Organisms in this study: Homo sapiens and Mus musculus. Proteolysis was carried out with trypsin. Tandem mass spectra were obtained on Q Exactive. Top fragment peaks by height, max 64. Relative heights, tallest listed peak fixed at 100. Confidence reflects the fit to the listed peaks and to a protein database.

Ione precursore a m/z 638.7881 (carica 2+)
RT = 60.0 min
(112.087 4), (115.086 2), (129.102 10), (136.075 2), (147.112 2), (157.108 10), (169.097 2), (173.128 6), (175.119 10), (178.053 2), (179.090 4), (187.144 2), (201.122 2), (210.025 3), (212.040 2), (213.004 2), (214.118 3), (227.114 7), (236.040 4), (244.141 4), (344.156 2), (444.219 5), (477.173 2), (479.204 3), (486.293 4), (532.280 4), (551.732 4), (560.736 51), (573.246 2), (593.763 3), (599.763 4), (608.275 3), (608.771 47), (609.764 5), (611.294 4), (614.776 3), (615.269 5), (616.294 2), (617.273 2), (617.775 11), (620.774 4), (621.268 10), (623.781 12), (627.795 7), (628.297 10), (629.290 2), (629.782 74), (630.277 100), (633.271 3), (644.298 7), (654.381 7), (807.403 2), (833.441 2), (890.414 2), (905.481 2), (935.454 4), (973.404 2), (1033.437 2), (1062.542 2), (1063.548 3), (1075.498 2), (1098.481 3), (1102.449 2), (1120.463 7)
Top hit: none found